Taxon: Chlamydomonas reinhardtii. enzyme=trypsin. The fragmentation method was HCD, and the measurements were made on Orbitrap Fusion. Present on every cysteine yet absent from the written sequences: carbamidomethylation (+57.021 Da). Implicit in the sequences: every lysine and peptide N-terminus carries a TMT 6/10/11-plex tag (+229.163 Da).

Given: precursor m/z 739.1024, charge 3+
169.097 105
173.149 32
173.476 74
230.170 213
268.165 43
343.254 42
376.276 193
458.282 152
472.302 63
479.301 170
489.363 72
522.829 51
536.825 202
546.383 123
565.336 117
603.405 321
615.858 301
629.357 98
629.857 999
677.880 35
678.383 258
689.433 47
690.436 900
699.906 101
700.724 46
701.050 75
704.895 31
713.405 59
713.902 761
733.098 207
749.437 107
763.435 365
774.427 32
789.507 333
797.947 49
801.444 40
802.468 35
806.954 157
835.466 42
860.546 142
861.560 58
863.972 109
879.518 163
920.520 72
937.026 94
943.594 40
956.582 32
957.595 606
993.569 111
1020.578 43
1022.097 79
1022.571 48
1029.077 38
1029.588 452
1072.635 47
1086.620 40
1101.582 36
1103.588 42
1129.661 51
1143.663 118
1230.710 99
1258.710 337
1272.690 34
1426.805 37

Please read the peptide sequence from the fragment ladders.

A neutral mass of 2214.285 Da follows from the precursor at m/z 739.1024 with charge 3+.

From the C-terminus, the y series, with water plus one proton (19.018) as its origin:
y1 376.276: +357.258 = K(+229.16)
y2 489.363: +113.087 = L/I
y3 546.383: +57.020 = G
y4 603.405: +57.022 = G
y5 690.436: +87.031 = S
y6 789.507: +99.071 = V
y7 860.546: +71.039 = A
y8 957.595: +97.049 = P
y ion 1143.663: +186.068 = a gap consistent with W, or A + D, or E + G
y ion 1272.690: +129.027 = E
Difference between MH+ and the last y ion: 942.60 = an unread stretch

The b series goes from the N-terminus, and its starting value is a proton (1.007):
b1 343.254: +342.247 = L/I with the terminal +229.16
b2 458.282: +115.028 = D
b ion 943.594: +485.312 = a gap consistent with K(+229.16) + Q
b ion 1072.635: +129.041 = E
b ion 1129.661: +57.026 = G
b ion 1258.710: +129.049 = E
b ion 1426.805: +168.095 = a gap consistent with A + P

So far the sequence reads LD<gap 485.312>EGEPAVSGGLK, with masses in place of the unread parts. L is written for L/I.

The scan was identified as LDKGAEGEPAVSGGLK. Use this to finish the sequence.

485.312: K[TMT6plex]GA, 485.316 by calculation
Calculated mass 2214.283 Da; observed 2214.285 Da.

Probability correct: 0.99
Fragment annotation: int PA = 169.097, tag ion = 230.170, int PAV = 268.165, b1 = 343.254, y1 = 376.276, b2 = 458.282, b5^2+ = 472.302, y8^2+ = 479.301, y2 = 489.363, b6^2+ = 536.825, y3 = 546.383, b7^2+ = 565.336, y4 = 603.405, b8^2+ = 629.857, b9^2+ = 678.383, y5 = 690.436, b10-18^2+ = 704.895, b10^2+ = 713.902, prec-18^3+ = 733.098, b11^2+ = 763.435, y6 = 789.507, b12-18^2+ = 797.947, b12^2+ = 806.954, b13^2+ = 835.466, y7 = 860.546, b14^2+ = 863.972, y14^2+ = 879.518, b15^2+ = 920.520, y15^2+ = 937.026, b5 = 943.594, y8 = 957.595, b6 = 1072.635, b7 = 1129.661, y10 = 1143.663, a8 = 1230.710, b8 = 1258.710, y11 = 1272.690, b10 = 1426.805